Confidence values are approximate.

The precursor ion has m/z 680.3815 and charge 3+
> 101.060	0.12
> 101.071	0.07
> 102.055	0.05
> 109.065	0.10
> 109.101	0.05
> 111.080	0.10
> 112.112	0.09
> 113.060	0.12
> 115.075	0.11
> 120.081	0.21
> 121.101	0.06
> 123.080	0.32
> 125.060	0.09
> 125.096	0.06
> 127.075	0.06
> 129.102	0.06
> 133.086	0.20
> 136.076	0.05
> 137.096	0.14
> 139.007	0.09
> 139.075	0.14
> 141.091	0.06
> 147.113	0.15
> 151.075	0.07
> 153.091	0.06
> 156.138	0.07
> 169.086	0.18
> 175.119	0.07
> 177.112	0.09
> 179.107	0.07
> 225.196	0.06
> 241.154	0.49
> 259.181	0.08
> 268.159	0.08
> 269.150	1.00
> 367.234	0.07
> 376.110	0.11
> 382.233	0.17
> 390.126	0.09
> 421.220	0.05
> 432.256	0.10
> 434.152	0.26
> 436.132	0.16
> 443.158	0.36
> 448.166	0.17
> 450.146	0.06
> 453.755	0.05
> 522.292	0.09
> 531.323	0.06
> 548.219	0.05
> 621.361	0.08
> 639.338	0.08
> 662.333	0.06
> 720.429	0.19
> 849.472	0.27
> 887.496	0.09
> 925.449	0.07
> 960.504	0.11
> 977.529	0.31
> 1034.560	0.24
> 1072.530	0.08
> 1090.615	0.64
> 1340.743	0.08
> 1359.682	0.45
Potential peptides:
1. [+26.0157]-LLNPISNQVFDQLVSIGR [0.40]
Neutral mass: 2038.123 Da
Peak annotations:
y9: 1034.56
immonium F: 120.08
y4: 432.26
a1: 112.11
y8: 887.50
y1: 175.12
immonium Q: 101.07
b3: 367.23
y5: 531.32
a2: 225.20

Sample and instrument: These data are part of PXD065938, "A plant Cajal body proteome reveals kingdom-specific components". The sample under study is from Nicotiana benthamiana. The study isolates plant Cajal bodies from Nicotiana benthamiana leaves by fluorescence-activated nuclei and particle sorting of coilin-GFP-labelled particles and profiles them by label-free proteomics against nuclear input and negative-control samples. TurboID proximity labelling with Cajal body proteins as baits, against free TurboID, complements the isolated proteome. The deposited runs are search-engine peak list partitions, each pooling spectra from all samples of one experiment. Sample details: material: leaf nuclear fractions and isolated Cajal bodies; extract: fluorescence-activated sorted nuclei and particles, crosslink reversed; method: label-free, Orbitrap Exploris 480, top20 HCD; pooled peak list. Enzymatic digestion was performed using trypsin. The peak lists were processed by MaxQuant, which moves fragments of known charge to their 1+ m/z.